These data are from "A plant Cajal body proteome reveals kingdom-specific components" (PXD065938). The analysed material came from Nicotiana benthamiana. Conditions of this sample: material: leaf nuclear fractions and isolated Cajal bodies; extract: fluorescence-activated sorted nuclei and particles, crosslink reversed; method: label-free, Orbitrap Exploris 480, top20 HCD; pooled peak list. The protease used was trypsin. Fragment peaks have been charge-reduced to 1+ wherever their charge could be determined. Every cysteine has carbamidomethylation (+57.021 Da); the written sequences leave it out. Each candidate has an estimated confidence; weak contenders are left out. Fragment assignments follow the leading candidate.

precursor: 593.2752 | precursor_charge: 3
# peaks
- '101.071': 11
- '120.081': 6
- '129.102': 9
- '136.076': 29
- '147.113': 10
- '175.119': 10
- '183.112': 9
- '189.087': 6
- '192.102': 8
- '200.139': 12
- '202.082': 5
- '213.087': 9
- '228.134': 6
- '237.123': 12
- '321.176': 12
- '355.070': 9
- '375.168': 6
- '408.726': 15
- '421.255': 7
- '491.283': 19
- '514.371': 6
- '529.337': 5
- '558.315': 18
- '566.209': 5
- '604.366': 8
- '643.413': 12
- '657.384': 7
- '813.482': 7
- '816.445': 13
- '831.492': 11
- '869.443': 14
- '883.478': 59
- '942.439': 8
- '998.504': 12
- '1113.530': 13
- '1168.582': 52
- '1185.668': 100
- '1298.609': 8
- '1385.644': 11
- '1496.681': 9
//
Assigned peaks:
| m/z | ion |
|---|---|
| 101.071 | imm. Q |
| 120.081 | imm. F |
| 136.076 | imm. Y |
| 175.119 | y1 |
| 237.123 | a2 |
| 375.168 | b3-H2O |
| 421.255 | y3 |
| 558.315 | y4 |
| 657.384 | y5 |
| 883.478 | y7 |
| 998.504 | y8 |
| 1113.530 | y9 |
| 1298.609 | y11 |
| 1385.644 | y12 |
| 1496.681 | y13-NH3 |
Candidate sequences:
  YTQSNADDPEVHFVR | 99%
Elemental formula: C77H112N22O27; Theoretical neutral mass: 1776.8067 Da; Matched intensity: 37%; Cleavages seen: 9 of 14; Order not shown by the fragments: Y1-Q3, N5-A6, P9-E10, F13-V14